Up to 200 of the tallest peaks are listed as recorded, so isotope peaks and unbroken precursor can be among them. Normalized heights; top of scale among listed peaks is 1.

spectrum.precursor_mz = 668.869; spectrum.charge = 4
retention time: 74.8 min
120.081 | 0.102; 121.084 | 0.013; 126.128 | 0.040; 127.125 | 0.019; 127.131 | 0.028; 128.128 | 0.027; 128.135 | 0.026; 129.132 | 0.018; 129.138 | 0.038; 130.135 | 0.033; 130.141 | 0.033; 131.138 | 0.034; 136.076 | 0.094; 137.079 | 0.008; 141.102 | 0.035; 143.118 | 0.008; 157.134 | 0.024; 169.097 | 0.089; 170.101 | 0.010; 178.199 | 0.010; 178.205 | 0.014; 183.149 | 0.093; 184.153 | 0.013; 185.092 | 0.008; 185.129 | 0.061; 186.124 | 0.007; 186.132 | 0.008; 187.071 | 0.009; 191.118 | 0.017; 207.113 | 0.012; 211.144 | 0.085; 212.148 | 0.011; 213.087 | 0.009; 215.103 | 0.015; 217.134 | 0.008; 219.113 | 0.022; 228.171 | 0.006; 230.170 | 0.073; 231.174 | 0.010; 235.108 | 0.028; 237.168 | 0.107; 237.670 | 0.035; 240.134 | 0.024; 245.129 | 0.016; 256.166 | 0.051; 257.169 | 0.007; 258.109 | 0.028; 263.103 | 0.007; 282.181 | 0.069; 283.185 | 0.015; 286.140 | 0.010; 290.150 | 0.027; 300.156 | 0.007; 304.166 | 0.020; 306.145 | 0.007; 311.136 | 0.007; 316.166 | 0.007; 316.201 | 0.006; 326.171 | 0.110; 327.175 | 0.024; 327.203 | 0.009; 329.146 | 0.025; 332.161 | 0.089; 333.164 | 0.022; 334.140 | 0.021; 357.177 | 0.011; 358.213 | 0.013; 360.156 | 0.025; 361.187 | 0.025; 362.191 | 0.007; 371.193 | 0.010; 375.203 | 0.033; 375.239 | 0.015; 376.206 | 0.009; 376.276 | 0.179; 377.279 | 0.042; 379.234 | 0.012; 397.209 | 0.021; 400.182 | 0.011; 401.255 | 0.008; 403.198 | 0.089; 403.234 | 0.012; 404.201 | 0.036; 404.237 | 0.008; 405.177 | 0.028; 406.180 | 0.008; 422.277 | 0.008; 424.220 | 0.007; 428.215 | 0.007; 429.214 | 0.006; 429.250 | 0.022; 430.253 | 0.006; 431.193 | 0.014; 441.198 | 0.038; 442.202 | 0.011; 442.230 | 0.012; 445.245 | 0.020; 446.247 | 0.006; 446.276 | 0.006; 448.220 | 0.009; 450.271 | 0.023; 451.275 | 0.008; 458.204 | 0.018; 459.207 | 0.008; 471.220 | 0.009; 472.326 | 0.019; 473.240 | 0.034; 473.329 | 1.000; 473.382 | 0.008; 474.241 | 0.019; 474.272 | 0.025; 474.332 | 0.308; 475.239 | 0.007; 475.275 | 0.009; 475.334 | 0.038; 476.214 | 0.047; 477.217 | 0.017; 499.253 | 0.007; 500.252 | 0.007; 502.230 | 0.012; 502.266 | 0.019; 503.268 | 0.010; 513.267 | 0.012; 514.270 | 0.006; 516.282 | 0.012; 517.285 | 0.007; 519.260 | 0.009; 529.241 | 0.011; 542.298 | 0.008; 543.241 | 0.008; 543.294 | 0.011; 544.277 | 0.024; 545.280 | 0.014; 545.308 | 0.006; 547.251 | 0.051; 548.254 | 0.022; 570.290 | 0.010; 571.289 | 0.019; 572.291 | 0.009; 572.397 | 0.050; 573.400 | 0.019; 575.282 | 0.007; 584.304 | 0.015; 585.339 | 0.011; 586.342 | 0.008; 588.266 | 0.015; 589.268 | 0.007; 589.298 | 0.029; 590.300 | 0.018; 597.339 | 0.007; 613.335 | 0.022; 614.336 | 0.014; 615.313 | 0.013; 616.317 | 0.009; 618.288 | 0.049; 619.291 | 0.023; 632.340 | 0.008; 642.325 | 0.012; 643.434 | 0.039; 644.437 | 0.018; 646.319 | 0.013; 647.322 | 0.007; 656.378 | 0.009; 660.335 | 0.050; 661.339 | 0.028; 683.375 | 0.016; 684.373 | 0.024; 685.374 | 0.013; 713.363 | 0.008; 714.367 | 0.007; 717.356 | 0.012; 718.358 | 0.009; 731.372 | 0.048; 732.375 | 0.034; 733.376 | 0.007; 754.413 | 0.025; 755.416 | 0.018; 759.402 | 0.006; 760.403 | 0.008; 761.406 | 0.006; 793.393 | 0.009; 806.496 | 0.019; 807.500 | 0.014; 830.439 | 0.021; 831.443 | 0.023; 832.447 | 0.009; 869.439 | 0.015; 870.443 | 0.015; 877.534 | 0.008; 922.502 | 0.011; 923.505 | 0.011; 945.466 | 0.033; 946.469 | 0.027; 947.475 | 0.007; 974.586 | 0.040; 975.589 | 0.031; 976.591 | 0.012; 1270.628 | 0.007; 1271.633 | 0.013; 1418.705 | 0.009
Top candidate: IAAFADAAVDPIDFPLAPAYAVPK(tmt) - 0.99
Calculated mass: 2671.4464 Da
Matched intensity: 75%
Bond coverage: 17 of 23
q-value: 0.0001
Protein match: Acetyl-CoA acetyltransferase, mitochondrial (Acat1, Q8QZT1)
Species: Mus musculus
Observed mass: 2671.447 Da
Residues whose order the peaks leave open: I1-A2, P11-D13, F14-A17
What each peak is: 120.081 is Imm-F, 121.084 is Imm-F M+1, 126.128 is reporter ion, 127.125 is reporter ion, 127.131 is reporter ion, 128.128 is reporter ion, 128.135 is reporter ion, 129.132 is reporter ion, 129.138 is reporter ion, 130.135 is reporter ion, 130.141 is reporter ion, 131.138 is reporter ion, 136.076 is Imm-Y, 137.079 is Imm-Y M+1, 141.102 is AP-CO internal, 157.134 is a2+, 169.097 is AP internal, 170.101 is AP internal M+1, 183.149 is PI-CO internal, 184.153 is PI-CO internal M+1, 185.092 is DP-CO internal, 185.129 is b2+, 186.132 is b2+ M+1, 187.071 is AD internal, 191.118 is AF-CO internal, 207.113 is AY-CO internal, 211.144 is PI internal, 212.148 is PI internal M+1, 213.087 is DP internal, 215.103 is VD internal, 217.134 is FP-CO internal, 219.113 is AF internal, 228.171 is a3+, 230.170 is cleaved tag, 231.174 is cleaved tag M+1, 235.108 is AY internal, 237.168 is y2++, 237.670 is y2++ M+1, 240.134 is APA internal, 245.129 is FP internal, 256.166 is b3+, 257.169 is b3+ M+1, 258.109 is ADA internal, 263.103 is DF internal, 282.181 is PLA internal, 283.185 is PLA internal M+1, 286.140 is AVD internal, 290.150 is AAF internal, 306.145 is AYA internal, 326.171 is DPI internal, 327.175 is DPI internal M+1, 329.146 is ADAA internal, 332.161 is PAY internal, 333.164 is PAY internal M+1, 334.140 is FAD internal, 357.177 is DAAV internal, 358.213 is FPL internal, 360.156 is DFP internal, 361.187 is AAFA internal, 362.191 is AAFA internal M+1, 375.239 is a4+, 376.276 is y1+, 377.279 is y1+ M+1, 379.234 is PLAP internal, 403.198 is APAY internal, 403.234 is b4+, 404.201 is APAY internal M+1, 405.177 is AFAD internal, 406.180 is AFAD internal M+1, 429.250 is FPLA internal, 430.253 is FPLA internal M+1, 441.198 is DPID internal, 442.202 is DPID internal M+1, 446.276 is a5+, 450.271 is PLAPA internal, 451.275 is PLAPA internal M+1, 473.240 is PIDF internal, 473.329 is y2+, 474.241 is PIDF internal M+1, 474.272 is b5+, 475.275 is b5+ M+1, 502.266 is PAYAV internal, 503.268 is PAYAV internal M+1, 570.290 is PIDFP internal, 571.289 is b6-H2O+, 572.291 is b6-H2O+ M+1, 572.397 is y3+, 573.400 is y3+ M+1, 589.298 is b6+, 590.300 is b6+ M+1, 613.335 is PLAPAY internal, 614.336 is PLAPAY internal M+1, 632.340 is a7+, 642.325 is b7-H2O+, 643.434 is y4+, 644.437 is y4+ M+1, 660.335 is b7+, 661.339 is b7+ M+1, 683.375 is PIDFPL internal, 713.363 is b8-H2O+, 714.367 is b8-H2O+ M+1, 731.372 is b8+, 732.375 is b8+ M+1, 733.376 is b8+ M+2, 806.496 is y5+, 807.500 is y5+ M+1, 830.439 is b9+, 877.534 is y6+, 945.466 is b10+, 946.469 is b10+ M+1, 947.475 is b10+ M+2, 974.586 is y7+, 975.589 is y7+ M+1, 976.591 is y7+ M+2, 1270.628 is b13+

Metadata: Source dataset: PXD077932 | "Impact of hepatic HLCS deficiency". organism=Mus musculus. The sample: run type: fraction series; material: liver; genotype: Hlcs floxed; time: 24 h fasted; tmt mix: eGFP-injected control and iCre-injected Hlcs liver knockout; fraction: 4. Digestion enzyme: trypsin. How were the spectra acquired? On Orbitrap Fusion Lumos, using HCD.